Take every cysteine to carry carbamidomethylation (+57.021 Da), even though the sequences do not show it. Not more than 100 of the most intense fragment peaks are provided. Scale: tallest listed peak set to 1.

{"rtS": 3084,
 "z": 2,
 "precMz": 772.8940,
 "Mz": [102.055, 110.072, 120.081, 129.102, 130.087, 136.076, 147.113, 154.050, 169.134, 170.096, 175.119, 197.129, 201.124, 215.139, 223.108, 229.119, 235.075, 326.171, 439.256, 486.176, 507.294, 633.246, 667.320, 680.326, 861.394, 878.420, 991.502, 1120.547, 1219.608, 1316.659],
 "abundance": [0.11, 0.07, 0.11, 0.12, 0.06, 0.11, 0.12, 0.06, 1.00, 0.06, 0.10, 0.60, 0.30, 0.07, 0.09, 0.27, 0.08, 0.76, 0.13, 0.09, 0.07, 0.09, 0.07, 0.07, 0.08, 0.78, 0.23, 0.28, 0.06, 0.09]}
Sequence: VEPVELPNCNFVK
Posterior probability: 99%
Alternatives: n/a
PTMs: only the fixed ones
Theoretical neutral mass: 1543.7705 Da
Cleavages seen: 8 of 12
Neutral mass: 1543.773 Da
Cleavage: one end was not made by the enzyme
Peak annotations:
147.11,y1
507.29,y4
667.32,y5
878.42,y7
991.50,y8
1120.55,y9
1219.61,y10
1316.66,y11
229.12,b2
326.17,b3
129.10,y1-H2O
130.09,y1-NH3
861.39,y7-NH3
201.12,a2
169.13,internal PV-CO
197.13,internal PV
439.26,internal PVEL
486.18,internal PNCN
633.25,internal PNCNF
102.06,immonium E
120.08,immonium F

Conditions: The sample was taken from Equus caballus. Recorded for this sample: material: synovial fluid; extract: ProteoMiner depleted. The digesting enzyme was trypsin. Run on Q Exactive.